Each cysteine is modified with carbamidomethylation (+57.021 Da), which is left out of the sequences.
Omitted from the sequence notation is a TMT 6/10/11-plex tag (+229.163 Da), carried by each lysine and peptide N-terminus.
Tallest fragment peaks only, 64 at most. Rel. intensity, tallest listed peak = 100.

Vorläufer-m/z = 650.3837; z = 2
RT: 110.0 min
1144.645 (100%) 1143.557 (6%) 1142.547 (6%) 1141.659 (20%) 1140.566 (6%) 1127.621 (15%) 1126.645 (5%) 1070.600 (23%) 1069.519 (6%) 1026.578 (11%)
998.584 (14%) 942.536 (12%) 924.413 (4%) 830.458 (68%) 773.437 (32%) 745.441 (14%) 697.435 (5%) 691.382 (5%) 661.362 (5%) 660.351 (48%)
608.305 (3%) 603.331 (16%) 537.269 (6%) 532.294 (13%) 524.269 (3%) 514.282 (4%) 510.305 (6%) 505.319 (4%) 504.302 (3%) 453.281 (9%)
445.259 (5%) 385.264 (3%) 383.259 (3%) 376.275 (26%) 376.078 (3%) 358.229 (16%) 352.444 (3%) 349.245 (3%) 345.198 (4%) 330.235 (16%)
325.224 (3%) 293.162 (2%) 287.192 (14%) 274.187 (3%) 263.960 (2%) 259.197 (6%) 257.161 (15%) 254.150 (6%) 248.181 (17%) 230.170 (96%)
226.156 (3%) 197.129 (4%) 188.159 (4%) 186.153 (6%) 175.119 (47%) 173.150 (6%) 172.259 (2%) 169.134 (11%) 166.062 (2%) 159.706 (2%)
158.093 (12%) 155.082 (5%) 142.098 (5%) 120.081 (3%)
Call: GASSAGLGPVVR
Reliability: high
Mods: only the fixed ones | Theoretical neutral mass: 1298.7509 Da | Explained intensity: 62% | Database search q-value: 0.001 | Protein: Insulin-like growth factor-binding protein 3 (IGFBP3, P17936) | Residues: 28-39 | Organism: Homo sapiens | Termini: one end was not made by the enzyme
Peak annotations:
1144.645 (100%)[?] 1143.557 (6%)[?] 1142.547 (6%)[?] 1141.659 (20%)[?] 1140.566 (6%)[?] 1127.621 (15%)[?] 1126.645 (5%)[?] 1070.600 (23%)[?] 1069.519 (6%)[?] 1026.578 (11%)[b10]
998.584 (14%)[a10] 942.536 (12%)[y10] 924.413 (4%)[?] 830.458 (68%)[b8] 773.437 (32%)[b7] 745.441 (14%)[a7] 697.435 (5%)[y7] 691.382 (5%)[?] 661.362 (5%)[?] 660.351 (48%)[b6]
608.305 (3%)[?] 603.331 (16%)[b5] 537.269 (6%)[?] 532.294 (13%)[b4] 524.269 (3%)[?] 514.282 (4%)[b4-H2O] 510.305 (6%)[y5-NH3] 505.319 (4%)[?] 504.302 (3%)[a4] 453.281 (9%)[y4-NH3]
445.259 (5%)[b3] 385.264 (3%)[?] 383.259 (3%)[?] 376.275 (26%)[?] 376.078 (3%)[?] 358.229 (16%)[b2] 352.444 (3%)[?] 349.245 (3%)[?] 345.198 (4%)[?] 330.235 (16%)[a2]
325.224 (3%)[?] 293.162 (2%)[?] 287.192 (14%)[b1] 274.187 (3%)[y2] 263.960 (2%)[?] 259.197 (6%)[a1] 257.161 (15%)[y2-NH3] 254.150 (6%)[internal GPV] 248.181 (17%)[?] 230.170 (96%)[intact tag]
226.156 (3%)[?] 197.129 (4%)[internal PV] 188.159 (4%)[?] 186.153 (6%)[?] 175.119 (47%)[y1] 173.150 (6%)[?] 172.259 (2%)[?] 169.134 (11%)[internal PV-CO] 166.062 (2%)[?] 159.706 (2%)[?]
158.093 (12%)[y1-NH3] 155.082 (5%)[internal GP] 142.098 (5%)[?] 120.081 (3%)[?]

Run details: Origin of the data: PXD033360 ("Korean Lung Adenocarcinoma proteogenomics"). The sample originates from Homo sapiens. Sample conditions: material: lung tissue; clinical group: never-smoker lung adenocarcinoma without EGFR or ALK alteration; extract: tryptic peptides, high-pH reversed-phase fraction, global proteome; fraction: 16. Proteins were subjected to digestion with trypsin. Fragmentation was carried out by HCD, with Q Exactive as the instrument.